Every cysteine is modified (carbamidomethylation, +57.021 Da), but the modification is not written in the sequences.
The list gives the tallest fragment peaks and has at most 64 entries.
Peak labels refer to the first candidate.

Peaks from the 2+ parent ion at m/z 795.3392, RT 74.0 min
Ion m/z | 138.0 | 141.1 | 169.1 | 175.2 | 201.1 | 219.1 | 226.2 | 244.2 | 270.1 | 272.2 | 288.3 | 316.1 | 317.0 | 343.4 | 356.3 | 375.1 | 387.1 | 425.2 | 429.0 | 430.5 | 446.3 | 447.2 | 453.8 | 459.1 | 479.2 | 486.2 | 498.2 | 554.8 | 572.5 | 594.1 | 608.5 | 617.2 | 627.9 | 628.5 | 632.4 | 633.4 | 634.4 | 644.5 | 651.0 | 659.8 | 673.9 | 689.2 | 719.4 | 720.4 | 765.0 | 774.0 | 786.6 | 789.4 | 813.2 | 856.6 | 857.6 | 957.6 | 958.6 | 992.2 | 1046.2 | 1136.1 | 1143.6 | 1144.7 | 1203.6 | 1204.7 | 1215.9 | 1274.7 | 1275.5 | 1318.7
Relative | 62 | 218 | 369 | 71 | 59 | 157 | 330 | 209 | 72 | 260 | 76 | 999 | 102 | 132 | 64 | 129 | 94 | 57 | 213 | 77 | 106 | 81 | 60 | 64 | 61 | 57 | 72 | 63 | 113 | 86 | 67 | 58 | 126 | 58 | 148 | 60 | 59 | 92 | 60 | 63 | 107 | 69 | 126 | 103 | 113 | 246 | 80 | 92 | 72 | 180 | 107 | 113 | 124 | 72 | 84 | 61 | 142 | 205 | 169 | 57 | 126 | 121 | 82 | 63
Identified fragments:
* 201.1 = y2-H2O
* 219.1 = y2
* 316.1 = y3
* 387.1 = y4
* 786.6 = p-H2O++
* 1203.6 = b10
* 1204.7 = b10 isotope
* 1274.7 = b11
* 1275.5 = b11 isotope
Best match: DWCGHFTADLAPAE
ID confidence: fairly high, 90%
Could also be: none
Modified residues: only the fixed ones
Chemical formula: C70H96N18O23S
Calculated mass: 1588.6616 Da
Error: +1.4 ppm
Matched intensity: 23%
Bonds covered: 3 of 13
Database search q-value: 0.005
Taxon: Methylorubrum extorquens

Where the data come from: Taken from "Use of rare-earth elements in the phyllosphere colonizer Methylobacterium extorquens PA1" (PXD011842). Sampled organism(s): Methylorubrum extorquens PA1. Sample conditions: strain: PA1; material: bacterial cells. Peptides were produced with trypsin as the protease. Fragmentation: HCD; instrument: Orbitrap Fusion. The fragment scans are low resolution (about ±0.5 m/z).